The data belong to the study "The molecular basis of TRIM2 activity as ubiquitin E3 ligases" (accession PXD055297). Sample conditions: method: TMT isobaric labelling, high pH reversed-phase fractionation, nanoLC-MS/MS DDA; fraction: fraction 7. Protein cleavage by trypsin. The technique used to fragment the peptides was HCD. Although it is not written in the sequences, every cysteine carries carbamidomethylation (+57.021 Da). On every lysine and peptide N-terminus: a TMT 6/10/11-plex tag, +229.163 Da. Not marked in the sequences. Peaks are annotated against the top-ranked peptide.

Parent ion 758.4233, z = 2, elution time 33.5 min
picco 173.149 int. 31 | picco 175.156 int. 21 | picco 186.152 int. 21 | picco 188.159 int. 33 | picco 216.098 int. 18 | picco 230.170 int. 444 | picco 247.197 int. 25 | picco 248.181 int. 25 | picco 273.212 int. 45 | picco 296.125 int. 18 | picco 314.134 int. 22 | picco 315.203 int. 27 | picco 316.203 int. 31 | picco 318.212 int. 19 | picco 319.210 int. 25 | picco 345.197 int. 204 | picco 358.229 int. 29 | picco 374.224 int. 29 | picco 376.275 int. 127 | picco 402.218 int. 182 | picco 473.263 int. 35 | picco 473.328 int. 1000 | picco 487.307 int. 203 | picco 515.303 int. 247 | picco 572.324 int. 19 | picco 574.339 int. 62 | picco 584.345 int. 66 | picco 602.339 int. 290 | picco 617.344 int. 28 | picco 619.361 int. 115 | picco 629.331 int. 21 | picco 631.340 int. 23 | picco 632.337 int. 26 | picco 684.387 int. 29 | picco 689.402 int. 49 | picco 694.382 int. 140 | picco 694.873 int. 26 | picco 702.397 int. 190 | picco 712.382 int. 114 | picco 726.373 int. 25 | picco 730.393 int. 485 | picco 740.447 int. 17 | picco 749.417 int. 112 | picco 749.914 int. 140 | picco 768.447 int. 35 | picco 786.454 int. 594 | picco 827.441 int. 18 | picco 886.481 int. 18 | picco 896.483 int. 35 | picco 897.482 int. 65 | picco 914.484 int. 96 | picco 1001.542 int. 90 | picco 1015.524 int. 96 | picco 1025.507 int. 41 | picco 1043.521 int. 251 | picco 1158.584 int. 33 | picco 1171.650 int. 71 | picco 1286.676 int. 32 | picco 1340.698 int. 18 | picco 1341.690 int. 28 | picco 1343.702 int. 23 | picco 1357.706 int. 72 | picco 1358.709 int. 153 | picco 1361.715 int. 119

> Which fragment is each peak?
216.098	internal-SQ
230.170	intact tag
296.125	internal-PSE-18
314.134	internal-PSE
345.197	b1
374.224	a2
376.275	y1
402.218	b2
473.328	y2
487.307	a3
515.303	b3
574.339	a4
602.339	b4
689.402	y4
702.397	a5
712.382	b5-18
730.393	b5
749.417	prec-18^2
749.914	prec-17^2
768.447	y5-18
786.454	y5
827.441	b6
886.481	a7
897.482	y6-17
914.484	b7
1001.542	y7
1015.524	a8
1025.507	b8-18
1043.521	b8
1171.650	y9

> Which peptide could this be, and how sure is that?
DGLSQPSEPK
Probability correct: 0.99

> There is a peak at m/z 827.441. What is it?
The ion at m/z 827.441 is b6, corresponding to the first 6 residues (DGLSQP), charge 1+.

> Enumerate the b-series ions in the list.
b1, b2, b3, b4, b5, b6, b7 and b8.

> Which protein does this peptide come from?
Nucleolar RNA helicase 2 (Ddx21, Q9JIK5, Mus musculus), residues 223 to 232.

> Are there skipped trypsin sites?
None.